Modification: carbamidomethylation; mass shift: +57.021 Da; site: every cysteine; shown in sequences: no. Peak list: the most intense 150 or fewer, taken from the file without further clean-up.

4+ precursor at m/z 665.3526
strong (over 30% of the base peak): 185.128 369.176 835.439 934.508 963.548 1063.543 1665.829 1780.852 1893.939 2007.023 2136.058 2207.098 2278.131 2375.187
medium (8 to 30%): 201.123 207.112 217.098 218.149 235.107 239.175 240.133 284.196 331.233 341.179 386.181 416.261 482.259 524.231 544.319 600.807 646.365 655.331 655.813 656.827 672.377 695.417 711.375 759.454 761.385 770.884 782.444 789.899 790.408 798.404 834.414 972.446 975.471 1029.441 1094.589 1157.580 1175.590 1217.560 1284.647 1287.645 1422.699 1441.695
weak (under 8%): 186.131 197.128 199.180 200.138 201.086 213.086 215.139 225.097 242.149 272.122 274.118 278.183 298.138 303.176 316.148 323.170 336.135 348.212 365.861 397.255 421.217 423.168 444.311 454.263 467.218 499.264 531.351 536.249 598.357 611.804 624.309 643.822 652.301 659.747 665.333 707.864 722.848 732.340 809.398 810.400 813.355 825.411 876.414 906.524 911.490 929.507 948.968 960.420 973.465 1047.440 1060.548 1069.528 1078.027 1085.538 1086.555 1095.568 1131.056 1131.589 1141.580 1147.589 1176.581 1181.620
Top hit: ALVPAAELLDSGVISHEVYQQLQR plus a sodium ion in place of a proton (+21.982 Da), site not determined
How sure: 90%
Alternatives: -
Measured neutral mass: 2657.381 Da
Assigned peaks: 185.128 b2, 186.131 b2 13C, 197.128 int VP, 201.086 int AE, 201.123 int IS, 225.097 int SH, 240.133 int PAA, 242.149 int QL, 272.122 int AAE, 284.196 b3, 298.138 int LDS-H2O, 303.176 y2, 316.148 int LDS, 369.176 int PAAE, 416.261 y3, 482.259 int PAAEL, 544.319 y4, 611.804 y9++, 672.377 y5, 761.385 y12++, 789.899 y13++, 835.439 y6, 934.508 y7, 1085.538 y8, 1131.056 y20-NH3++, 1422.699 y11, 1665.829 y14, 1780.852 y15, 1893.939 y16, 2007.023 y17, 2136.058 y18, 2207.098 y19, 2278.131 y20, 2375.187 y21

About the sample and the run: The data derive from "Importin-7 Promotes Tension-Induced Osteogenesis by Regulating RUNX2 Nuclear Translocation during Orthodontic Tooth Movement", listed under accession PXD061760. The analysed material came from Rattus norvegicus. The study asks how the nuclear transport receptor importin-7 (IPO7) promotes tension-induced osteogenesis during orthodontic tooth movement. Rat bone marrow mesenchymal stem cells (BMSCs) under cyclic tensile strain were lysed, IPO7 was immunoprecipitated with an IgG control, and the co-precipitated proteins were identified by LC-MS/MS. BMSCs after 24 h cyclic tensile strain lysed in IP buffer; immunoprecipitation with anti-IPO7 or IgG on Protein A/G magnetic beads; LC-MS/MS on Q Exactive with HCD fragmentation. Sample details: material: bone marrow mesenchymal stem cells (lysate); pull-down: anti-IPO7 antibody; extract: immunoprecipitate. Proteins were cut into peptides with trypsin. The instrument used was Q Exactive. Where isotope peaks gave a fragment's charge, it was converted to its singly charged m/z.